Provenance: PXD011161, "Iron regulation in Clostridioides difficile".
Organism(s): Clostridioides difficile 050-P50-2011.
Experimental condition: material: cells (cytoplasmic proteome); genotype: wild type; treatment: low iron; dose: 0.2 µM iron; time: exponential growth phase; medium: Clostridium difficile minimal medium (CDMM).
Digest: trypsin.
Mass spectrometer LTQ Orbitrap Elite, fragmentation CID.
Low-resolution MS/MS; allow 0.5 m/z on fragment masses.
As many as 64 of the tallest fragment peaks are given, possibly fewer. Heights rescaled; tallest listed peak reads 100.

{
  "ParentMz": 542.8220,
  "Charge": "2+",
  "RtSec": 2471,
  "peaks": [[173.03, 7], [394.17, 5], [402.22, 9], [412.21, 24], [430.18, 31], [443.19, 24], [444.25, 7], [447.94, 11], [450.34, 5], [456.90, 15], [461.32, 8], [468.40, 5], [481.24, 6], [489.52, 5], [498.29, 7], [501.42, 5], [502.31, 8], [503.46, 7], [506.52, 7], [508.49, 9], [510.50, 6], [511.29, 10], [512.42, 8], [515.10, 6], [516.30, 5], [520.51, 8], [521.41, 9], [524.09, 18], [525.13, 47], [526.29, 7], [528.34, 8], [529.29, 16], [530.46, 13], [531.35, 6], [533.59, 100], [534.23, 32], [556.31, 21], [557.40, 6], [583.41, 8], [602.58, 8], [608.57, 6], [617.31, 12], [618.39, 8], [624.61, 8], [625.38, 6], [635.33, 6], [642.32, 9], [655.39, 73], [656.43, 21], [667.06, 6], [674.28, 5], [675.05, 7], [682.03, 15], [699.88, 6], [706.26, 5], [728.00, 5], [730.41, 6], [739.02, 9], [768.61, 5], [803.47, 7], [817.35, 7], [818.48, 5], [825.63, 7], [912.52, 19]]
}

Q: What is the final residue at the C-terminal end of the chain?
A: The residue is lysine (K).

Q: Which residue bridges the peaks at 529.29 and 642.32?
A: They sit 113.03 apart, and that matches leucine or isoleucine (L/I) (residue mass 113.08).

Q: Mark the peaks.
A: 443.19 = y5, 556.31 = y6, 655.39 = y7, 825.63 = y9, 912.52 = y10, 456.90 = y10^2+, 173.03 = b2, 430.18 = b5, 529.29 = b6, 642.32 = b7, 447.94 = y10-18^2+, 412.21 = b5-18, 511.29 = b6-18, 402.22 = a5, 533.59 = precursor-18^2+, 444.25 = y5 iso1, 557.40 = y6 iso1, 656.43 = y7 iso1

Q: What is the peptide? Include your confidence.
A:
1) TASGIVLPGAAK 99%

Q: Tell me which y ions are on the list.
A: y5, y6, y7, y9 and y10.

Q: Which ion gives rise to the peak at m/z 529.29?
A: The ion b6 gives the peak at m/z 529.29; it corresponds to the first 6 residues (TASGIV), charge 1+.